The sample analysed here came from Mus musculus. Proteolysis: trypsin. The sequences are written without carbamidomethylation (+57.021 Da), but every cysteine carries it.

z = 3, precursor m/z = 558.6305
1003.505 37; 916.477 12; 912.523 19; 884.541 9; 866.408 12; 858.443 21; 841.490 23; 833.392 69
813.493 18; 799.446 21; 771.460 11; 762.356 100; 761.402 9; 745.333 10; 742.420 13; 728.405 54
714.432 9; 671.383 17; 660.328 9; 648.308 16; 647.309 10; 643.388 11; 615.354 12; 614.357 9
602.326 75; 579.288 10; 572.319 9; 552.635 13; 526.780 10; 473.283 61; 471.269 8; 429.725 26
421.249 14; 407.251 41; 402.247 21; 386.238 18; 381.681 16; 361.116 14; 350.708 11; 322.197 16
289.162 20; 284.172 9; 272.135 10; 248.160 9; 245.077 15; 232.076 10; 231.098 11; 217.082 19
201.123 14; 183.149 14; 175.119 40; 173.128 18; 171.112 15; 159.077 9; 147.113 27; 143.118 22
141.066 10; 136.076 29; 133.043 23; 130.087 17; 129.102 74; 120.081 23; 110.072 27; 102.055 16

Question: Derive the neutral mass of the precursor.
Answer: It comes to 1672.870 Da, via (m/z − 1.00728) × 3.

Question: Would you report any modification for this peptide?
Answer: None to report.

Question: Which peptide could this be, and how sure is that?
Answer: {"KRADTVGLACEAINR": "very strong"}

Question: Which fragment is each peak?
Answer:
* 102.055 = imm. E
* 133.043 = imm. C(cam)
* 143.118 = internal GL-CO
* 171.112 = internal GL
* 173.128 = internal TV-CO
* 175.119 = y1+
* 201.123 = internal TV
* 217.082 = internal DT
* 232.076 = internal AC
* 272.135 = y2-NH3+
* 289.162 = y2+
* 361.116 = internal ACE
* 381.681 = y6++
* 402.247 = y3+
* 421.249 = b8++
* 471.269 = b4+
* 473.283 = y4+
* 572.319 = b5+
* 602.326 = y5+
* 643.388 = a6+
* 671.383 = b6+
* 728.405 = b7+
* 745.333 = y6-NH3+
* 762.356 = y6+
* 813.493 = a8+
* 833.392 = y7+
* 841.490 = b8+
* 912.523 = b9+
* 1003.505 = y9+

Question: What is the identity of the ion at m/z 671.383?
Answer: For m/z 671.383, the assignment is b6+: the first 6 residues (KRADTV), charge 1+.

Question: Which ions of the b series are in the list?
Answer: b4, b5, b6, b7, b8 and b9.

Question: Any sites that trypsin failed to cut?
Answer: 2; cleavage was missed after K1 and R2.